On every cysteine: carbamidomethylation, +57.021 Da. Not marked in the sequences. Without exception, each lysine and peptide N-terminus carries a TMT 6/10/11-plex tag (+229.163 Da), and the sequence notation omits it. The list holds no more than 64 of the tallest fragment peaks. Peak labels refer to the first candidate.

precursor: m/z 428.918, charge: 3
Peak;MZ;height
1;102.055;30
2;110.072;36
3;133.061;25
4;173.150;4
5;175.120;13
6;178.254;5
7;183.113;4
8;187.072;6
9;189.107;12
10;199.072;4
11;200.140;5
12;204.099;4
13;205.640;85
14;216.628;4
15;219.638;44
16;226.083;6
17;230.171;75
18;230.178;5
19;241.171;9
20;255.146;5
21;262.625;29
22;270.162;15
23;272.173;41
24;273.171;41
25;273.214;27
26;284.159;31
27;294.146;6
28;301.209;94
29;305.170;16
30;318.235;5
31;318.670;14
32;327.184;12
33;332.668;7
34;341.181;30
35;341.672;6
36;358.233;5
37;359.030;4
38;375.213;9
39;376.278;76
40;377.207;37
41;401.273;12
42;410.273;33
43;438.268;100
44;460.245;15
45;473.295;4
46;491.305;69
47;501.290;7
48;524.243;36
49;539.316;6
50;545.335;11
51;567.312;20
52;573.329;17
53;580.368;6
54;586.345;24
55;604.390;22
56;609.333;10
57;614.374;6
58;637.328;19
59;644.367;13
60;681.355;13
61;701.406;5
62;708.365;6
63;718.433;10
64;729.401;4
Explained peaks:
438.268	b2
301.209	b1
376.278	y1
230.171	intact tag
491.305	y2
219.638	b2^2
110.072	Imm-H
410.273	a2
284.159	b3^2
102.055	Imm-E
341.181	b4^2
273.214	a1
604.390	y3
567.312	b3
681.355	b4
718.433	y4
332.668	b4-NH3^2
539.316	a3
701.406	y4-NH3
473.295	y2-H2O
Sequence: AHENLDK (confidence 99%)
Elemental formula: C50[13C]8H95N13[15N]2O17
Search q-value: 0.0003
Protein: Peptidase M56 BlaR1 (Dhaf_0731, B8FW09)
Residues: 389-395
Organism: Desulfitobacterium hafniense

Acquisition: The sample was obtained from Desulfitobacterium hafniense DCB-2. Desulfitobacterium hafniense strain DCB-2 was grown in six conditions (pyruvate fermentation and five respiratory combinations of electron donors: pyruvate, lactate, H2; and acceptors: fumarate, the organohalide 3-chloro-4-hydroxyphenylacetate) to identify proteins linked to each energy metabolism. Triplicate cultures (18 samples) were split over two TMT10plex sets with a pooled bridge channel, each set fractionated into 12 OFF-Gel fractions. Conditions of this sample: strain: DCB-2; material: cells; extract: OFF-Gel peptide fraction; fraction: 05. Enzymatic digestion was performed using trypsin. Instrument = Orbitrap Fusion Lumos; fragmentation = HCD.